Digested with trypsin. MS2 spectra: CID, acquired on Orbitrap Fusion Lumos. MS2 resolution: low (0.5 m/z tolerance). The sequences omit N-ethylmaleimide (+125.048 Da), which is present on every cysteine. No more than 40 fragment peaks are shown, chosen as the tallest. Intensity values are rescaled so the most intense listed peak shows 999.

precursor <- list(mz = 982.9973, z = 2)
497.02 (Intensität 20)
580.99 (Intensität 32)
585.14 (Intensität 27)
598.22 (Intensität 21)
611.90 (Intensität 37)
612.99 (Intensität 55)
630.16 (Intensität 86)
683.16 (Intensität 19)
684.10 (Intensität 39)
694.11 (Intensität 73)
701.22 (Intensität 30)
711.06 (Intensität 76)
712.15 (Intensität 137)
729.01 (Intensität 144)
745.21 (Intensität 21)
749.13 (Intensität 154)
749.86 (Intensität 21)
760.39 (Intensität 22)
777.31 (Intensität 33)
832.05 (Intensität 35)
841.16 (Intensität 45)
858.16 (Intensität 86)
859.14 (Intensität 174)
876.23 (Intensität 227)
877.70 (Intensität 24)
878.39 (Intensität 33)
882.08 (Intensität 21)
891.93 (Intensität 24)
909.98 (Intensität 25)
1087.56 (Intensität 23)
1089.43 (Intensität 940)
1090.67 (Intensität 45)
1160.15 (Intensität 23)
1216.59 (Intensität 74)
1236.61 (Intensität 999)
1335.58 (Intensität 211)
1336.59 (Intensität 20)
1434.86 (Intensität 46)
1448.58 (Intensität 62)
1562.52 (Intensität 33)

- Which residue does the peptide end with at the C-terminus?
  Arginine, i.e. R.

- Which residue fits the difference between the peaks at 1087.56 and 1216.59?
  gap=129.03; residue=glutamate (E); residue mass=129.04

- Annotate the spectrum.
  749.13: y6, 878.39: y7 +E, 1089.43: y9 +PN, 1236.61: y10 +F, 1335.58: y11 +V, 630.16: b6, 729.01: b7 +V, 876.23: b8 +F, 1087.56: b10 +PN, 1216.59: b11 +E, 612.99: b6-NH3, 711.06: b7-H2O, 712.15: b7-NH3, 858.16: b8-H2O, 859.14: b8-NH3, 701.22: a7, 1336.59: y11 13C

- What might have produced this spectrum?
  VAMTNLVFPNEPYNSLR (prob. 99%)

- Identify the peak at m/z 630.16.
  The m/z 630.16 peak is b6, meaning the first 6 residues (VAMTNL), charge 1+.

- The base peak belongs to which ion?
  For m/z 1236.61, the assignment is y10: the last 10 residues (FPNEPYNSLR), charge 1+.

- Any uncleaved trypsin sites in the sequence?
  Missed sites: 0.

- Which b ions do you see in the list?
  b6, b7, b8, b10 and b11.